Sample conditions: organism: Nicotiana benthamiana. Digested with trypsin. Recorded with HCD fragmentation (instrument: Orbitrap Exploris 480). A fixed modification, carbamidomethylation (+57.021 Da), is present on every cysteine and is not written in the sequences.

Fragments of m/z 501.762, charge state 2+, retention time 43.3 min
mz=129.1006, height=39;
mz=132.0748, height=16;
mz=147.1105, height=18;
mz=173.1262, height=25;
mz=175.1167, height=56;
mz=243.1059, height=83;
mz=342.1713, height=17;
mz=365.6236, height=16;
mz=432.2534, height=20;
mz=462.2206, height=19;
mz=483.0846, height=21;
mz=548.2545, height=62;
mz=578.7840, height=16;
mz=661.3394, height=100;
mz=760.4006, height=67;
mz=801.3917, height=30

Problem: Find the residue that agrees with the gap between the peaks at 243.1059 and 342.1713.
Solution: The match is valine (V): gap 99.0654, residue mass 99.0684.

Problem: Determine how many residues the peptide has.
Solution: The peptide is 9 residues long.

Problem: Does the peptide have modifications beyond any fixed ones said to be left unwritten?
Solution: None.

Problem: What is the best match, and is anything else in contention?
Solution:
1) GGQVIQNMR (prob. 99%)

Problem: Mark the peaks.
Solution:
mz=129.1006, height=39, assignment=unknown;
mz=132.0748, height=16, assignment=unknown;
mz=147.1105, height=18, assignment=unknown;
mz=173.1262, height=25, assignment=unknown;
mz=175.1167, height=56, assignment=y1;
mz=243.1059, height=83, assignment=b3;
mz=342.1713, height=17, assignment=b4;
mz=365.6236, height=16, assignment=unknown;
mz=432.2534, height=20, assignment=unknown;
mz=462.2206, height=19, assignment=unknown;
mz=483.0846, height=21, assignment=unknown;
mz=548.2545, height=62, assignment=y4;
mz=578.7840, height=16, assignment=unknown;
mz=661.3394, height=100, assignment=y5;
mz=760.4006, height=67, assignment=y6;
mz=801.3917, height=30, assignment=unknown

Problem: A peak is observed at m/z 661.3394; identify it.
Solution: m/z: 661.3394 | Ion: y5 | Description: the last 5 residues (IQNMR), charge 1+

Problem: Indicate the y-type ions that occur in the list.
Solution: y1, y4, y5 and y6.

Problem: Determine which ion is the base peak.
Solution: You are looking at y5 at m/z 661.3394, which corresponds to the last 5 residues (IQNMR), charge 1+.

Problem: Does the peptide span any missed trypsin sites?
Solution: It has none.